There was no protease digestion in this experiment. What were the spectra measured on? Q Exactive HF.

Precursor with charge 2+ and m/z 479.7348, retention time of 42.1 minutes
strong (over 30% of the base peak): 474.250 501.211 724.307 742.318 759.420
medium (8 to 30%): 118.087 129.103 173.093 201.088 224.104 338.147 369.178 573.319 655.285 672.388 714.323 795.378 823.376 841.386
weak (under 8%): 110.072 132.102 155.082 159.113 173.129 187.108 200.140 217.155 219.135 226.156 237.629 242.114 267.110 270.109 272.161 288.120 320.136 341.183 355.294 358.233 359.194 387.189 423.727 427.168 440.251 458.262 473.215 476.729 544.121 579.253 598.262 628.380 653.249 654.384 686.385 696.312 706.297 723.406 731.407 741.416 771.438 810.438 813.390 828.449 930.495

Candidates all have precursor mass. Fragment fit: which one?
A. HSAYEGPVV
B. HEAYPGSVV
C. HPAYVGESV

B
Matches (b and y ions) = 4 for A, 10 for B and 2 for C.

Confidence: 0.99
Labelled peaks:
110.07 → imm H
118.09 → y1
155.08 → internal PG
159.11 → internal SV-28
173.09 → internal EA-28
187.11 → internal SV
201.09 → internal EA
217.16 → y2
224.10 → internal PGS-18
242.11 → internal PGS
267.11 → b2
320.14 → b3-18
338.15 → b3
341.18 → internal PGSV
440.25 → y5-18
458.26 → y5
473.22 → a4
501.21 → b4
598.26 → b5
655.29 → b6
714.32 → a7
724.31 → b7-18
742.32 → b7
813.39 → a8
823.38 → b8-18
841.39 → b8